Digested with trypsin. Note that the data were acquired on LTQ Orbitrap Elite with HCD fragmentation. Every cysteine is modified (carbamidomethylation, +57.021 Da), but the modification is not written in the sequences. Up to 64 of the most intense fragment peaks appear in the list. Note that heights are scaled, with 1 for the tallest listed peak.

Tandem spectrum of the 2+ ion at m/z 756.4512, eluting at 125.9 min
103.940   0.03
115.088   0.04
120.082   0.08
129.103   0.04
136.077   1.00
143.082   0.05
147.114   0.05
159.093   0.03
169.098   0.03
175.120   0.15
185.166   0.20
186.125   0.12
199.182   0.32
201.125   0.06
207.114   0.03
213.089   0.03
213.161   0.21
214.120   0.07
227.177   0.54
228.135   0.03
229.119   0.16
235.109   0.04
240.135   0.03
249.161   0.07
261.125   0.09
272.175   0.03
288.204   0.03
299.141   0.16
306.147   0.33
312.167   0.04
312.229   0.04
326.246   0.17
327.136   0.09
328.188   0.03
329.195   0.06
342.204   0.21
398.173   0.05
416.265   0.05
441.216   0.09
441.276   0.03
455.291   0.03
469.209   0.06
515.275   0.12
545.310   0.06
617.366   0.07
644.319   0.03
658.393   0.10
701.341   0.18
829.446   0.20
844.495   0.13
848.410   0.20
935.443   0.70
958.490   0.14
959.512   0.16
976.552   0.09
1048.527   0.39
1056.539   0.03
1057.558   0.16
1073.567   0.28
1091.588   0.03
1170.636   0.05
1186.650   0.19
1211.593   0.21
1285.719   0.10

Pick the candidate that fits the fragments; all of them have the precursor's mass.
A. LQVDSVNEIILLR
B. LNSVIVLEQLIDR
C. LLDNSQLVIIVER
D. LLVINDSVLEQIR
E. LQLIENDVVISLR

LLVINDSVLEQIR, labeled D. Counting the matched b and y ions gives 2 for A, 2 for B, 4 for C, 11 for D and 2 for E.

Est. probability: 90%
Peak annotations:
175.120: y1
199.182: a2
227.177: b2
288.204: y2
326.246: b3
416.265: y3
545.310: y4
658.393: y5
844.495: y7
1056.539: y9-NH3
1073.567: y9
1186.650: y10
1285.719: y11
Probable co-eluting peptide: IDLLVEPDVLTER [z=2] - b2 229.119, b3 342.204, b4 455.291, y5 617.366, y7 829.446, y8 958.490, y9 1057.558, y10 1170.636